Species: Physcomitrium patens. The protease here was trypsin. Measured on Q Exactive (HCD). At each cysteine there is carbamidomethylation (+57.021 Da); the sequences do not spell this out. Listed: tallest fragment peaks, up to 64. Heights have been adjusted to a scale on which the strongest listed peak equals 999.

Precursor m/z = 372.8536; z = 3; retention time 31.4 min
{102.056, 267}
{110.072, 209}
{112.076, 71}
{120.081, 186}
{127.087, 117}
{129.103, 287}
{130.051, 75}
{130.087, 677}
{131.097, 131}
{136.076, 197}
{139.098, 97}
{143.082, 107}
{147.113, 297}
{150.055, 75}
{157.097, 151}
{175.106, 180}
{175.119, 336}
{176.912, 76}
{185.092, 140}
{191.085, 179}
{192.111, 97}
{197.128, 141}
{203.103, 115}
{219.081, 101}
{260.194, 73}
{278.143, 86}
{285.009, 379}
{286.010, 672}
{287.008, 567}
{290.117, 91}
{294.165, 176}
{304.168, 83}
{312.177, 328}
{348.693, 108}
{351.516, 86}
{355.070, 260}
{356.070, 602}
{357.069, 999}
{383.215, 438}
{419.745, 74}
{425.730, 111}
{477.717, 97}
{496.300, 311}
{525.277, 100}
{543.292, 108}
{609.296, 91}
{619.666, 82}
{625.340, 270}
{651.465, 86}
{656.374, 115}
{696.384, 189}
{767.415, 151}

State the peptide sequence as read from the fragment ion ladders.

The precursor ion (m/z 372.8536, charge 3+) has a neutral mass of 1115.539 Da.

From a start of water plus a proton (19.018), the y ions read from the C-terminal end:
y1 175.119: +156.101 = R
y2 312.177: +137.058 = H
y3 383.215: +71.038 = A
y4 496.300: +113.085 = L/I
y5 625.340: +129.040 = E
y6 696.384: +71.044 = A
y7 767.415: +71.031 = A
Step from the final y ion to the whole peptide (MH+): 349.13 = tentatively W + Y, order unknown

What the steps support is <349.13>AAELAHR; they leave the rest open. L = Leu or Ile.

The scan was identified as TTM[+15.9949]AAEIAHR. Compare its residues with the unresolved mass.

Gap 349.13 -> TTM[+15.9949] (349.131)
Peptide mass: 1115.539 Da (calculated).

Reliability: secure
Annotation:
ion	m/z
y1	175.119
y2	312.177
y3	383.215
y3++	192.111
y4	496.300
y5	625.340
y6	696.384
y6++	348.693
y7	767.415
b2	203.103
y2-H2O	294.165
y5-H2O++	304.168
b2-H2O	185.092
a2	175.106
internal M[+15.9949]AA	290.117
immonium E	102.056
immonium H	110.072